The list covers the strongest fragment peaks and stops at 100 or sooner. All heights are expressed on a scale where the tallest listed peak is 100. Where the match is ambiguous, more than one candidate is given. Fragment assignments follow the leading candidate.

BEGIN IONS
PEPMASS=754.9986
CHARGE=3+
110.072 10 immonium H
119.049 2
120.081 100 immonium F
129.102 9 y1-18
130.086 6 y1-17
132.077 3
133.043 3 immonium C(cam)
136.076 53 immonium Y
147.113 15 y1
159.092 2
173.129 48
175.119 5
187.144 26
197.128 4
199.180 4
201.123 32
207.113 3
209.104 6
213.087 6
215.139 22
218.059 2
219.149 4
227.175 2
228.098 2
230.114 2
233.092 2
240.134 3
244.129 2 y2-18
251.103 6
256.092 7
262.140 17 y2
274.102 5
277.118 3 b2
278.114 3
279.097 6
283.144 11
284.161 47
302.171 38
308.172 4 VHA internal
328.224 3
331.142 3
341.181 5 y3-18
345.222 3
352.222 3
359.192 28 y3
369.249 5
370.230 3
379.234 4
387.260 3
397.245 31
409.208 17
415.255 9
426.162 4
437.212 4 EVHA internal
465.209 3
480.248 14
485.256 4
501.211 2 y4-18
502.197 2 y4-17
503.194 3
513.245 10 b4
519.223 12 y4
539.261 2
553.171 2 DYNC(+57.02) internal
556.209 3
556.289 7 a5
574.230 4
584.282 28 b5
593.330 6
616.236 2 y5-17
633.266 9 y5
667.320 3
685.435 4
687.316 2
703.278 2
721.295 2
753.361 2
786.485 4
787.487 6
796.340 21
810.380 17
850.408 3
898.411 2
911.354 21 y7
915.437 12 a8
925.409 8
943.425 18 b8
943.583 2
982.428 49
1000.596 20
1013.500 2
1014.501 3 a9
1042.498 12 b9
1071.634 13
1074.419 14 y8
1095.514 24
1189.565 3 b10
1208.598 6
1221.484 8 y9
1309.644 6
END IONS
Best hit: FEVHAPDFVFYDYNC(+57.02)PDK - 0.99
Modified residues: carbamidomethylation on C15
Calculated mass: 2261.9728 Da
Bonds covered: 12 of 17
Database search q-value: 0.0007
Protein: Protein-lysine N-methyltransferase SFRICE_009493 (LOC118275412, A0A2H1VX90)
Location: 111-128
Residues the ladder does not order: F1-E2, V3-H4, P6-F8, D12-Y13

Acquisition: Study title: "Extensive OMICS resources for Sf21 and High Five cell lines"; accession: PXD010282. Organisms in this study: Spodoptera frugiperda and Trichoplusia ni. Sample details: strain: Sf21; material: cells; extract: tryptic peptides, high pH reversed-phase prefractionated; method: MaxQuant Andromeda peak list, HCD FTMS. Digestion enzyme: trypsin. Fragments with a clear isotope pattern were recalculated as singly charged ions.